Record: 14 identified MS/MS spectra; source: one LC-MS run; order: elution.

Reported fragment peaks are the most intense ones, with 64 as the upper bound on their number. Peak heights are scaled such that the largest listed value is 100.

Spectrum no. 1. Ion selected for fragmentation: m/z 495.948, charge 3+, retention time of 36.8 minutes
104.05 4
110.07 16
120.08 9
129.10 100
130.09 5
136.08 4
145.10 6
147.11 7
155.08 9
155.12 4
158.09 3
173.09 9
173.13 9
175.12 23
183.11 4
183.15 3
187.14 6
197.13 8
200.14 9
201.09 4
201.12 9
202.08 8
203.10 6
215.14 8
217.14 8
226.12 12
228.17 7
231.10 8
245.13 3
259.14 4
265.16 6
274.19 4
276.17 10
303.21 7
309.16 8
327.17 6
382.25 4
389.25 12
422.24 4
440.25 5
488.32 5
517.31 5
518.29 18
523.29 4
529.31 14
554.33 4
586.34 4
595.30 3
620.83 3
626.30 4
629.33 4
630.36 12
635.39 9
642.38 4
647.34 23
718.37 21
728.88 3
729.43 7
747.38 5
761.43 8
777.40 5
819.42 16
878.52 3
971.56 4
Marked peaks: 647.34 is y(5) | 175.12 is y(1) | 718.37 is y(6) | 518.29 is y(4) | 819.42 is y(7) | 389.25 is y(3) | 226.12 is internal PGA | 276.17 is y(2) | 228.17 is b(2) | 327.17 is internal PGAT | 440.25 is internal PGATL | 183.11 is b(4)-NH3²⁺ | 382.25 is b(4) | 554.33 is b(6) | 259.14 is y(2)-NH3 | 629.33 is y(5)-H2O | 620.83 is y(12)-H2O²⁺ | 158.09 is y(1)-NH3
Proposed sequence: VKPGATLTAEELTR
Reliability: firm, 99%

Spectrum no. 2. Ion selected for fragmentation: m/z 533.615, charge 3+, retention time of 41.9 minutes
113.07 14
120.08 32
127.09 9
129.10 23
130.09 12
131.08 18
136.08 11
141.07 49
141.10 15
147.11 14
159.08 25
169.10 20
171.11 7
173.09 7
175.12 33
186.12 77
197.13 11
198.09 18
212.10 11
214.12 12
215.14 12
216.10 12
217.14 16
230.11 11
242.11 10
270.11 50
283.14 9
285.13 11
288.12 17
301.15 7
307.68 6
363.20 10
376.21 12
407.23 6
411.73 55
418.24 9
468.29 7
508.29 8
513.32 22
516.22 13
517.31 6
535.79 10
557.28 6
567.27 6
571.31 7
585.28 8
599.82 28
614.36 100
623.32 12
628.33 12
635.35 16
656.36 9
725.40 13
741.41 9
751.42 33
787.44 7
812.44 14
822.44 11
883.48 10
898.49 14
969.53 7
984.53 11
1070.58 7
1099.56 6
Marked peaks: 614.36 is y(6) | 270.11 is b(3)-H2O | 141.07 is b(2)-H2O | 175.12 is y(1) | 751.42 is y(7) | 120.08 is imm(F) | 599.82 is y(12)²⁺ | 159.08 is b(2) | 131.08 is a(2) | 288.12 is b(3) | 898.49 is y(8) | 376.21 is y(7)²⁺ | 197.13 is internal PV | 212.10 is internal GAT-H2O | 285.13 is internal FH | 230.11 is internal GAT | 535.79 is y(10)²⁺ | 418.24 is y(4) | 656.36 is y(13)²⁺ | 571.31 is y(11)²⁺ | 301.15 is internal GATA | 173.09 is internal AT | 969.53 is y(9) | 1070.58 is y(10) | 171.11 is internal LG | 517.31 is y(5) | 307.68 is y(6)²⁺
Proposed sequence: GTELGATAFHPVATAR
Reliability: firm, 99%
Probable co-eluting peptide: NVGSAADTAALC[+57.0215]HALK (3+), giving 147.11 is y(1) | 214.12 is b(2) | 468.29 is y(4) | 628.33 is y(5) | 741.41 is y(6) | 812.44 is y(7) | 883.48 is y(8) | 984.53 is y(9) | 1099.56 is y(10)

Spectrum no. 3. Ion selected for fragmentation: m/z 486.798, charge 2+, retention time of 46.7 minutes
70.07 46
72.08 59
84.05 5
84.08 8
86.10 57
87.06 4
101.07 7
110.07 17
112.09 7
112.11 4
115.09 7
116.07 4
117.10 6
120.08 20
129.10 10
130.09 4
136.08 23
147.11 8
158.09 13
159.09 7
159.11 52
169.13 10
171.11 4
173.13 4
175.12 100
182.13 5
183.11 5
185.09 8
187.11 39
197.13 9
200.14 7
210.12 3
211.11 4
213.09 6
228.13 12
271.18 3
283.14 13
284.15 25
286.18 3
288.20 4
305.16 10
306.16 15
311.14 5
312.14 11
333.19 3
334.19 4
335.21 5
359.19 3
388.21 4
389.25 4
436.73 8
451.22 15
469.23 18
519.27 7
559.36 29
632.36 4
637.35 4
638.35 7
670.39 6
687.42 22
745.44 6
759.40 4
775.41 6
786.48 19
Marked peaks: 175.12 is y(1) | 72.08 is imm(V) | 86.10 is imm(L/I) | 159.11 is a(2) | 187.11 is b(2) | 559.36 is y(5) | 687.42 is y(6) | 786.48 is y(7) | 158.09 is y(1)-NH3 | 228.13 is internal VQ | 112.09 is imm(R-NH3) | 101.07 is imm(Q) | 200.14 is internal VQ-CO | 670.39 is y(6)-NH3 | 84.05 is imm(Q-NH3) | 335.21 is y(6)-H2O²⁺ | 389.25 is y(3) | 288.20 is y(2) | 171.11 is internal GL | 271.18 is y(2)-NH3 | 286.18 is b(3)
Proposed sequence: SVVQGLTLR
Reliability: firm, 99%

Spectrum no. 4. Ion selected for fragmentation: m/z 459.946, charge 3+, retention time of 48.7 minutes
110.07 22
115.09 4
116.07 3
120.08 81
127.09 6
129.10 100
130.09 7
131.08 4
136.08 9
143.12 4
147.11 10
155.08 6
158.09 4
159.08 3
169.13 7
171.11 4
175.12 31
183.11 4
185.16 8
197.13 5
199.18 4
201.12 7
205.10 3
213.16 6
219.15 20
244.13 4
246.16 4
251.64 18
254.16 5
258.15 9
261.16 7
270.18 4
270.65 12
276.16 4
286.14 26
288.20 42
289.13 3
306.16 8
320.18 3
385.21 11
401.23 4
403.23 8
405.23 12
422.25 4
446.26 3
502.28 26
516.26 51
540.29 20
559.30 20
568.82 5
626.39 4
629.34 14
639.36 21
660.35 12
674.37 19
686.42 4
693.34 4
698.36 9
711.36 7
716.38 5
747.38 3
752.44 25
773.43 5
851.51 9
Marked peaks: 288.20 is y(2) | 175.12 is y(1) | 286.14 is internal DGL | 752.44 is y(6) | 110.07 is imm(H) | 639.36 is y(5) | 540.29 is y(4) | 270.65 is y(4)²⁺ | 385.21 is internal DGLV | 851.51 is y(7) | 403.23 is y(3) | 568.82 is y(10)²⁺ | 626.39 is b(6) | 422.25 is y(11)³⁺ | 270.18 is internal GLV | 158.09 is y(1)-NH3 | 320.18 is y(5)²⁺
Proposed sequence: LKDGLVLVHDLR
Reliability: firm, 99%
Probable co-eluting peptide: RPFDLSTGPVMR (3+), giving 254.16 is b(2) | 306.16 is y(2) | 401.23 is b(3) | 405.23 is y(3) | 502.28 is y(4) | 516.26 is b(4) | 559.30 is y(5) | 629.34 is b(5) | 660.35 is y(6) | 716.38 is b(6) | 747.38 is y(7)

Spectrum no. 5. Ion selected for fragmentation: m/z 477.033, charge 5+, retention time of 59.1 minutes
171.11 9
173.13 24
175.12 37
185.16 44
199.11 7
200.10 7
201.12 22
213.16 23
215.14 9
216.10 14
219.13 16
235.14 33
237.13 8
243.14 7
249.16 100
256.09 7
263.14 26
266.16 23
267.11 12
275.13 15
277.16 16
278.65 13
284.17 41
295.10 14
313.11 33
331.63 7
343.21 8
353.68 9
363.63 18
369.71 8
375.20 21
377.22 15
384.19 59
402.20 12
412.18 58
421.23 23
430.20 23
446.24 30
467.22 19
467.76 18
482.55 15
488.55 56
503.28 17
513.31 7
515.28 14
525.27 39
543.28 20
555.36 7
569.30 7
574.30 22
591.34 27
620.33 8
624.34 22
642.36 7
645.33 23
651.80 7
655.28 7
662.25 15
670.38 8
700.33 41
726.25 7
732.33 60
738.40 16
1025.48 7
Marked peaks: 732.33 is y(13)²⁺ | 412.18 is b(5)-H2O | 488.55 is y(13)³⁺ | 700.33 is y(13)-CH4SO²⁺ | 284.17 is y(2) | 525.27 is b(6)-H2O | 313.11 is b(4)-H2O | 591.34 is y(5) | 421.23 is y(3) | 430.20 is b(5) | 266.16 is y(2)-H2O | 624.34 is b(7)-H2O | 543.28 is b(6) | 738.40 is y(6) | 515.28 is a(6) | 402.20 is a(5) | 369.71 is y(6)²⁺ | 655.28 is y(11)²⁺ | 256.09 is b(3)-H2O | 1025.48 is y(9)
Proposed sequence: EGSGVLVYLPGM[+15.9949]HGDDFGIHHK
Reliability: good, 90%

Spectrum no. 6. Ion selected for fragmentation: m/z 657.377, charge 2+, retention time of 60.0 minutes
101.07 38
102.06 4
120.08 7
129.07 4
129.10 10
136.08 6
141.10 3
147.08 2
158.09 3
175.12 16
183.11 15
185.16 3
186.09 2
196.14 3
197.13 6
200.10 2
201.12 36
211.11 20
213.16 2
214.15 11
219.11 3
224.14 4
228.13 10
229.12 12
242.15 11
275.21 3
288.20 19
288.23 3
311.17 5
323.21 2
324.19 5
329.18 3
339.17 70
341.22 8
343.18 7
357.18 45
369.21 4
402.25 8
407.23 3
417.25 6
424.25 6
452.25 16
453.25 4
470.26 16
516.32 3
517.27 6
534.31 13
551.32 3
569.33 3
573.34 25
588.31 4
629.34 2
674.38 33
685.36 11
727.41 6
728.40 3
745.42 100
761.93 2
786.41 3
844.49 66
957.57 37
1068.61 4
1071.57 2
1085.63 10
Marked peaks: 745.42 is y(7) | 339.17 is b(3)-H2O | 844.49 is y(8) | 357.18 is b(3) | 101.07 is imm(Q) | 957.57 is y(9) | 201.12 is a(2) | 674.38 is y(6) | 573.34 is y(5) | 211.11 is b(2)-H2O | 288.20 is y(2) | 175.12 is y(1) | 470.26 is b(4) | 452.25 is b(4)-H2O | 534.31 is y(10)-H2O²⁺ | 229.12 is b(2) | 242.15 is internal QL | 214.15 is internal QL-CO | 1085.63 is y(10) | 228.13 is internal VQ | 341.22 is internal VQL | 417.25 is y(3) | 727.41 is y(7)-H2O | 102.06 is a(1) | 1068.61 is y(10)-NH3 | 516.32 is y(4) | 728.40 is y(7)-NH3 | 185.16 is internal LV-CO | 158.09 is y(1)-NH3 | 551.32 is b(5)-H2O | 569.33 is b(5) | 329.18 is a(3) | 213.16 is internal LV
Proposed sequence: EVQLVATGVELR
Reliability: firm, 99%

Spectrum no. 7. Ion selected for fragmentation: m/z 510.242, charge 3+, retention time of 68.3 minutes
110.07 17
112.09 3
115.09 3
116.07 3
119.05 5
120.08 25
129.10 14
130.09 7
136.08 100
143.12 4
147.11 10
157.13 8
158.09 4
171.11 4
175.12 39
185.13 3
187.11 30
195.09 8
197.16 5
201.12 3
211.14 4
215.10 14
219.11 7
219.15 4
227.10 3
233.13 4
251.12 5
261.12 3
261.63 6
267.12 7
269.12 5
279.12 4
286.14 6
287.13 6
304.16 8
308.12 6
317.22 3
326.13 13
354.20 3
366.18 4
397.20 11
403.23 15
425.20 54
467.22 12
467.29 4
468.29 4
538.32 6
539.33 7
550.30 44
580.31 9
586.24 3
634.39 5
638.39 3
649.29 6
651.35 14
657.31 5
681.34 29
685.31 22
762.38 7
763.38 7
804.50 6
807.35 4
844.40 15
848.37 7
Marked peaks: 136.08 is imm(Y) | 425.20 is b(4) | 550.30 is y(4) | 175.12 is y(1) | 681.34 is y(5) | 120.08 is imm(F) | 685.31 is b(6) | 110.07 is imm(H) | 844.40 is y(6) | 403.23 is y(3) | 326.13 is b(3) | 397.20 is a(4) | 195.09 is b(2) | 304.16 is y(2) | 848.37 is b(7) | 287.13 is y(2)-NH3 | 308.12 is b(3)-H2O | 261.63 is b(5)²⁺ | 657.31 is a(6) | 251.12 is internal MF-CO | 158.09 is y(1)-NH3 | 233.13 is internal PY-CO | 279.12 is internal MF | 112.09 is imm(R-NH3) | 261.12 is internal PY
Proposed sequence: HGMVPYYMFVER
Reliability: firm, 99%

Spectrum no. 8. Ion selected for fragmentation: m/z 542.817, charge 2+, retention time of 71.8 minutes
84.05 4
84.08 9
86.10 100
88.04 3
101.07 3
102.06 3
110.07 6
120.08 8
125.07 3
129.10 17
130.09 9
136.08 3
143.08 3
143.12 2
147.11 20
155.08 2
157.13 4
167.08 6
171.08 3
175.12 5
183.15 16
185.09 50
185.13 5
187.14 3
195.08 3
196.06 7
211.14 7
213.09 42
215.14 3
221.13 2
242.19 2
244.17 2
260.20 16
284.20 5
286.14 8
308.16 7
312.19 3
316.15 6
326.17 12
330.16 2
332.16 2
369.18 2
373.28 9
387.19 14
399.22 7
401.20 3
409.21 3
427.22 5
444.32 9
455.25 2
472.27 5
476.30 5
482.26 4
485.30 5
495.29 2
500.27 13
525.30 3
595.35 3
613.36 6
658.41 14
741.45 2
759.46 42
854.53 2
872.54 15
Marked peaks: 86.10 is imm(L/I) | 185.09 is a(2) | 213.09 is b(2) | 759.46 is y(7) | 147.11 is y(1) | 129.10 is y(1)-H2O | 183.15 is internal PL-CO | 260.20 is y(2) | 872.54 is y(8) | 387.19 is internal TDVA | 658.41 is y(6) | 326.17 is b(3) | 373.28 is y(3) | 444.32 is y(4) | 130.09 is y(1)-NH3 | 84.08 is imm(K-NH3) | 286.14 is internal DVA | 211.14 is internal PL | 399.22 is a(4) | 308.16 is b(3)-H2O | 316.15 is internal TDV | 476.30 is y(9)-H2O²⁺ | 185.13 is internal AL | 427.22 is b(4) | 485.30 is y(9)²⁺ | 284.20 is internal VAL | 157.13 is internal AL-CO | 88.04 is a(1) | 409.21 is b(4)-H2O | 195.08 is b(2)-H2O | 312.19 is internal PLT | 215.14 is internal LT | 187.14 is internal LT-CO | 242.19 is y(2)-H2O | 330.16 is internal LTD | 854.53 is y(8)-H2O | 741.45 is y(7)-H2O
Proposed sequence: DPLTDVALLK
Reliability: firm, 99%

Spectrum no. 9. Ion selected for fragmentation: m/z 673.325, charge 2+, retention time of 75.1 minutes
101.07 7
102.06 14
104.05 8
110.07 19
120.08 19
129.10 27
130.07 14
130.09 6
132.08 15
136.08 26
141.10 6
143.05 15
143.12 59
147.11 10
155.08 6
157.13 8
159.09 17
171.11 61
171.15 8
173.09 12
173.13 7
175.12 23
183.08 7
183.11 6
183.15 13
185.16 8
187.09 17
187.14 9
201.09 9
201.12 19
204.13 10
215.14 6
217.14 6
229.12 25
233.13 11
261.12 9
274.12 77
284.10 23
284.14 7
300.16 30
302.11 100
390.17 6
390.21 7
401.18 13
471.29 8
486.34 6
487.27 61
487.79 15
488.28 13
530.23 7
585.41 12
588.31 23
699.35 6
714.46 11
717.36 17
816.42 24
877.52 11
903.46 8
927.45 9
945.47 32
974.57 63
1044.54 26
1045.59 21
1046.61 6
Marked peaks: 302.11 is b(2) | 274.12 is a(2) | 487.27 is y(4) | 945.47 is y(8) | 129.10 is y(1)-H2O | 1044.54 is y(9) | 816.42 is y(7) | 284.10 is b(2)-H2O | 588.31 is y(5) | 717.36 is y(6) | 159.09 is imm(W) | 102.06 is imm(E) | 401.18 is b(3) | 147.11 is y(1) | 204.13 is y(2) | 927.45 is y(8)-H2O | 530.23 is b(4) | 390.21 is y(3) | 699.35 is y(6)-H2O | 130.09 is y(1)-NH3
Proposed sequence: DWVEVETPWGK
Reliability: firm, 99%
Probable co-eluting peptide: GLEAPYEVVVLR (2+), giving 171.11 is b(2) | 175.12 is y(1) | 300.16 is b(3) | 486.34 is y(4) | 585.41 is y(5) | 877.52 is y(7) | 974.57 is y(8)

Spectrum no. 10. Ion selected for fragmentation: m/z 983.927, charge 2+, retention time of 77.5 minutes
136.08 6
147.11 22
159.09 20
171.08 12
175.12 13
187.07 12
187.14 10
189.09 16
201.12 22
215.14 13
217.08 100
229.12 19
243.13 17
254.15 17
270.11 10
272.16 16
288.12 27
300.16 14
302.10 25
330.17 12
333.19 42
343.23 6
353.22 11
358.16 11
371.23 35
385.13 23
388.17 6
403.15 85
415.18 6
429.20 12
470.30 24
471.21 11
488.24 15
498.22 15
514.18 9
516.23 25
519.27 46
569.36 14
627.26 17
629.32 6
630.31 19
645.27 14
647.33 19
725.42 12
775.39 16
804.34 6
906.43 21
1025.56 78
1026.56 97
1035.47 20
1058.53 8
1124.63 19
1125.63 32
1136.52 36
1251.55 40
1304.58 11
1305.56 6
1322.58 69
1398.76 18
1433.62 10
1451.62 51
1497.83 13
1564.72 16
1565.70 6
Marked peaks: 217.08 is b(2) | 403.15 is b(4) | 1322.58 is y(10) | 1451.62 is y(11) | 519.27 is y(3) | 333.19 is y(2) | 1251.55 is y(9) | 1136.52 is y(8) | 288.12 is b(3) | 302.10 is internal DAD | 516.23 is b(5) | 385.13 is b(4)-H2O | 147.11 is y(1) | 201.12 is internal DL-CO | 906.43 is y(6) | 1035.47 is y(7) | 159.09 is imm(W) | 647.33 is y(4) | 229.12 is internal DL | 630.31 is y(4)-NH3 | 243.13 is internal LE | 627.26 is b(6)-H2O | 1564.72 is y(12) | 189.09 is a(2) | 775.39 is y(5) | 488.24 is a(5) | 498.22 is b(5)-H2O | 300.16 is internal ADL | 645.27 is b(6) | 215.14 is internal LE-CO | 187.07 is internal DA | 429.20 is internal ADLE | 358.16 is internal DLE | 1304.58 is y(10)-H2O | 270.11 is b(3)-H2O | 1433.62 is y(11)-H2O | 1305.56 is y(10)-NH3 | 415.18 is internal DADL | 388.17 is internal MQQ | 629.32 is y(4)-H2O
Proposed sequence: TDADLEADTEMQQWWK
Reliability: firm, 99%

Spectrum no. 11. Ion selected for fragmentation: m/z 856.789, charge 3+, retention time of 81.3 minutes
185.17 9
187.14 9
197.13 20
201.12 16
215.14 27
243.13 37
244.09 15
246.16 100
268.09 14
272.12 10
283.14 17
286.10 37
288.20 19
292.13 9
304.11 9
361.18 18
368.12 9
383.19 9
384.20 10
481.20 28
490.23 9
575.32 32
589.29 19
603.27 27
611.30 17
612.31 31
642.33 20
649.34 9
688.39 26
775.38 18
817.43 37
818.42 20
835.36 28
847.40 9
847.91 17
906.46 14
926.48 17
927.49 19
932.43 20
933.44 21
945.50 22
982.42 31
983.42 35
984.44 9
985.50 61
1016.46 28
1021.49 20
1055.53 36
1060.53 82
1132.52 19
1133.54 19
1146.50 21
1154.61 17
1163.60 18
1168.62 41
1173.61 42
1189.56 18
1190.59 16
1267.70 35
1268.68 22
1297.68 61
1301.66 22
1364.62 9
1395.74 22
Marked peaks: 1060.53 is y(9) | 1173.61 is y(10) | 1168.62 is b(10) | 817.43 is y(7) | 243.13 is b(2) | 1055.53 is b(9) | 1267.70 is b(11) | 575.32 is y(5) | 215.14 is a(2) | 688.39 is y(6) | 1301.66 is y(11) | 1395.74 is b(12) | 945.50 is y(8) | 642.33 is y(11)-H2O²⁺ | 927.49 is y(8)-H2O | 1163.60 is y(20)²⁺ | 1154.61 is y(20)-H2O²⁺ | 926.48 is b(8)
Proposed sequence: IELSTRPEELVQLDQEISALER
Reliability: firm, 98%

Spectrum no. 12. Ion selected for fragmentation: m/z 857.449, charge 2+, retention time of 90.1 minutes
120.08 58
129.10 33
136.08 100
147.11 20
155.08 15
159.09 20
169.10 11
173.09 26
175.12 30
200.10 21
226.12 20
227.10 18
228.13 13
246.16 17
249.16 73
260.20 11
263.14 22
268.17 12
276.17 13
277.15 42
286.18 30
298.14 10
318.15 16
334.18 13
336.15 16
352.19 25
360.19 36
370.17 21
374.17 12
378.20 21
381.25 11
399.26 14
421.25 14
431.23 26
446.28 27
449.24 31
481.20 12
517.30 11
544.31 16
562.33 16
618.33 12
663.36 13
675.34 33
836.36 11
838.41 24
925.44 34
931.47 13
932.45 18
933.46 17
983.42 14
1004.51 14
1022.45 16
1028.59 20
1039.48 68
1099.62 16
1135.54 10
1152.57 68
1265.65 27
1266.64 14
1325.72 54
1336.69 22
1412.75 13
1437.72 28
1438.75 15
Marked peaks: 136.08 is imm(Y) | 249.16 is a(2) | 1039.48 is y(9) | 1152.57 is y(10) | 277.15 is b(2) | 360.19 is b(3)-H2O | 925.44 is y(8) | 129.10 is y(1)-H2O | 675.34 is y(6) | 449.24 is b(4) | 286.18 is internal TAL | 1437.72 is y(13) | 446.28 is y(3) | 1265.65 is y(11) | 431.23 is b(4)-H2O | 173.09 is internal TA | 838.41 is y(7) | 1336.69 is y(12) | 378.20 is b(3) | 159.09 is imm(W) | 147.11 is y(1) | 562.33 is b(5) | 336.15 is internal YTA | 544.31 is b(5)-H2O | 318.15 is internal YTA-H2O | 1022.45 is y(9)-NH3 | 155.08 is internal TA-H2O | 421.25 is a(4) | 399.26 is internal TALL | 228.13 is internal LN | 268.17 is internal TAL-H2O | 618.33 is y(5) | 260.20 is y(2) | 1135.54 is y(10)-NH3
Proposed sequence: IYTALLNSYGGDWLK
Reliability: firm, 99%

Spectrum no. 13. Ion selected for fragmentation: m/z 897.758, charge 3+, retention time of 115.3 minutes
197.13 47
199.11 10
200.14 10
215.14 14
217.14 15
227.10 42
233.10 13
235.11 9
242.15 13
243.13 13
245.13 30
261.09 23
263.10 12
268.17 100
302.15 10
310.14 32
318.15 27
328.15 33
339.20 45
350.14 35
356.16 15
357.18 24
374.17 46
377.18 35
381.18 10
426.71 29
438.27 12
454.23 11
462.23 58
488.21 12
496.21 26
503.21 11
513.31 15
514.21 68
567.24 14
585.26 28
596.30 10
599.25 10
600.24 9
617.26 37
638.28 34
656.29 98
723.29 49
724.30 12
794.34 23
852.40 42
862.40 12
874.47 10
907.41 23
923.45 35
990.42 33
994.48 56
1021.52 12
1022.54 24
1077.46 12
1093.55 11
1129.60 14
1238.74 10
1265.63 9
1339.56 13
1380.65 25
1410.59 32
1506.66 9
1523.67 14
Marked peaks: 374.17 is b(3) | 617.26 is b(5) | 990.42 is b(8) | 1410.59 is b(12) | 261.09 is b(2) | 513.31 is y(6) | 356.16 is b(3)-H2O | 1523.67 is b(13) | 233.10 is a(2) | 1339.56 is b(11) | 1077.46 is b(9) | 503.21 is b(4) | 599.25 is b(5)-H2O | 1506.66 is b(13)-NH3 | 600.24 is b(5)-NH3
Proposed sequence: EMLENPFESFDALPETADAAPVAAVG
Reliability: good, 90%

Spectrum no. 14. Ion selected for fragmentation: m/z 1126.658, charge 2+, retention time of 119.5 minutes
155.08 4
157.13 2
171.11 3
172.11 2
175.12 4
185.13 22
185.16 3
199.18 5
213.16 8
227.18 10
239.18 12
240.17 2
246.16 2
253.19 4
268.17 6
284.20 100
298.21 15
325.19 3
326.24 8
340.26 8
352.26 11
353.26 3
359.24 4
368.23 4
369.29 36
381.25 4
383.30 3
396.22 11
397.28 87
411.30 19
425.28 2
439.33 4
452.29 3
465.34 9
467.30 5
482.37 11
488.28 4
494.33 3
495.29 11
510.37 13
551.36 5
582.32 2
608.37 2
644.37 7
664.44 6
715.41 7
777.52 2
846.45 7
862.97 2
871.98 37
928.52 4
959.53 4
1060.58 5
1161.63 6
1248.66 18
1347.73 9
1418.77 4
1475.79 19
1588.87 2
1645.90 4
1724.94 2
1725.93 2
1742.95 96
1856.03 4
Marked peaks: 284.20 is b(3) | 1742.95 is y(18) | 397.28 is b(4) | 871.98 is y(18)²⁺ | 369.29 is a(4) | 185.13 is b(2) | 1475.79 is y(15) | 1248.66 is y(12) | 510.37 is b(5) | 495.29 is internal PGLGAV | 396.22 is internal PGLGA | 482.37 is a(5) | 227.18 is internal LI | 1347.73 is y(13) | 213.16 is internal VL | 326.24 is internal VLI | 644.37 is y(6) | 846.45 is y(8) | 715.41 is y(7) | 664.44 is b(7) | 268.17 is internal IPG | 1161.63 is y(11) | 199.18 is internal LI-CO | 1060.58 is y(10) | 155.08 is internal PG | 959.53 is y(9) | 359.24 is y(3) | 1418.77 is y(14) | 488.28 is y(4) | 1645.90 is y(17) | 381.25 is internal LIPG | 928.52 is y(19)²⁺ | 1856.03 is y(19) | 175.12 is y(1) | 171.11 is internal AV | 325.19 is internal PGLG | 185.16 is internal VL-CO | 1725.93 is y(18)-NH3 | 157.13 is a(2) | 862.97 is y(18)-H2O²⁺ | 1588.87 is y(16) | 777.52 is b(8) | 1724.94 is y(18)-H2O | 246.16 is y(2)
Proposed sequence: LAVLIPGLGAVSTTLMAGVELAR
Reliability: firm, 99%

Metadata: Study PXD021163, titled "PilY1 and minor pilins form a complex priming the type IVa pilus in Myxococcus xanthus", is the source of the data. The sample was prepared from Myxococcus xanthus DK 1622. Experimental condition: strain: DK1622 derivative. Cleavage enzyme: trypsin. Spectra were acquired on Q Exactive.